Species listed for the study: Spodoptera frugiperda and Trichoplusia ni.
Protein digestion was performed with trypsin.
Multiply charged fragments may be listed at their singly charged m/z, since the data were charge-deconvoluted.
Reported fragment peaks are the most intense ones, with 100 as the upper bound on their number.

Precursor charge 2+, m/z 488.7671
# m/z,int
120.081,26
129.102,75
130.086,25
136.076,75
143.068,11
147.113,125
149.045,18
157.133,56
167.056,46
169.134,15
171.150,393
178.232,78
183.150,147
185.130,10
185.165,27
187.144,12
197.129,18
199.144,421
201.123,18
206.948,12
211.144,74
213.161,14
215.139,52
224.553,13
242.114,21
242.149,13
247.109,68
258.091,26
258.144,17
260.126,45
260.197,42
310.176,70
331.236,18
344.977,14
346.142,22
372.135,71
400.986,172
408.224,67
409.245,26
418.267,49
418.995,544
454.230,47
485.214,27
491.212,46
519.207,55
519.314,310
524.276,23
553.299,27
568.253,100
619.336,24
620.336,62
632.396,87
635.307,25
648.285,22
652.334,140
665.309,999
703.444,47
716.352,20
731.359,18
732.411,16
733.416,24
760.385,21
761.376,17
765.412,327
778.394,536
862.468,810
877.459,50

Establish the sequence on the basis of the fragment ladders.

The precursor is at m/z 488.7671, its charge is 2+, and its neutral mass is 975.520 Da.

y ladder as read from the C-terminus, with water plus a proton (19.018) as the base:
y1 147.113: +128.095 = K
y3 408.224: +261.111 = a gap that fits F + N (order open)
y4 568.253: +160.029 = C(+57.02)
y5 665.309: +97.056 = P
y6 778.394: +113.085 = L/I
y7 877.459: +99.065 = V
Last y ion to whole peptide (MH+): 99.07 = V

Result: VVLPC[Carbamidomethyl][gap 261.111]K, incomplete where a mass is shown. Each L may be isoleucine.

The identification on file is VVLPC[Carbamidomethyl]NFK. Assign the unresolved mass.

The gap of 261.111 is NF, calculated 261.111.
Calculated mass 975.521 Da; observed 975.520 Da.

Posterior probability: 99%
Ions assigned:
* 665.309 = y5
* 778.394 = y6
* 199.144 = b2
* 171.150 = a2
* 183.150 = int LP-CO
* 147.113 = y1
* 568.253 = y4
* 129.102 = y1-H2O
* 211.144 = int LP
* 372.135 = int PC[Carbamidomethyl]N
* 408.224 = y3
* 877.459 = y7
* 185.165 = int VL-CO
* 120.081 = immonium F
* 258.091 = int PC[Carbamidomethyl]
* 130.086 = y1-NH3
* 648.285 = y5-NH3
* 213.161 = int VL